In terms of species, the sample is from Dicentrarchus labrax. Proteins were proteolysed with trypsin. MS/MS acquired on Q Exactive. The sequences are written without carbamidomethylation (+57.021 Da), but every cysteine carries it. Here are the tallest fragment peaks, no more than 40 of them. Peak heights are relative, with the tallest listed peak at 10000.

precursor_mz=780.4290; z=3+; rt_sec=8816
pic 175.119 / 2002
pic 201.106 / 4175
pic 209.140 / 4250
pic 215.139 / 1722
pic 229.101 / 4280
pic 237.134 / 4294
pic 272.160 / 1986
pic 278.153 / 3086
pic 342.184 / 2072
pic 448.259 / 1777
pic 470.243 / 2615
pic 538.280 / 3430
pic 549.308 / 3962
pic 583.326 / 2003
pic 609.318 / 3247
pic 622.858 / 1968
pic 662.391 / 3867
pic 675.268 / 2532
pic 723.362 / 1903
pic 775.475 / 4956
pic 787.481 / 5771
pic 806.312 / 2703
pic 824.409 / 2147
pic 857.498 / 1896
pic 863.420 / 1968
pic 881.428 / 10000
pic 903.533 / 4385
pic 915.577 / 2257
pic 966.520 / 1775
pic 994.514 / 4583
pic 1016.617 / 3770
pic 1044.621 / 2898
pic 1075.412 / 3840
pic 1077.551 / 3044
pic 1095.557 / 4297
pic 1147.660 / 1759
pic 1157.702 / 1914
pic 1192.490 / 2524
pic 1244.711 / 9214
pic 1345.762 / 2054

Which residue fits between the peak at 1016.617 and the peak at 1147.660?
It works out to 131.043, which fits methionine (M) (residue mass 131.040).

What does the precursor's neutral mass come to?
Computed: 2338.265 Da. Method: (m/z − 1.00728) × 3.

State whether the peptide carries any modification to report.
No, none.

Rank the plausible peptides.
- HVGMIAGGTGITPMLQLITAVMK	0.99

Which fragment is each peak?
201.106 internal PM-CO | 209.140 a2 | 215.139 internal IT | 229.101 internal PM | 237.134 b2 | 272.160 internal TGI | 278.153 y2 | 342.184 internal PML | 448.259 y4 | 470.243 internal PMLQ | 538.280 b5 | 549.308 y5 | 583.326 internal PMLQL | 609.318 b6 | 622.858 y11 2+ | 662.391 y6 | 723.362 b8 | 775.475 y7 | 824.409 b9 | 863.420 b10-H2O | 881.428 b10 | 903.533 y8 | 966.520 a11 | 994.514 b11 | 1016.617 y9 | 1077.551 b12-H2O | 1095.557 b12 | 1147.660 y10 | 1244.711 y11 | 1345.762 y12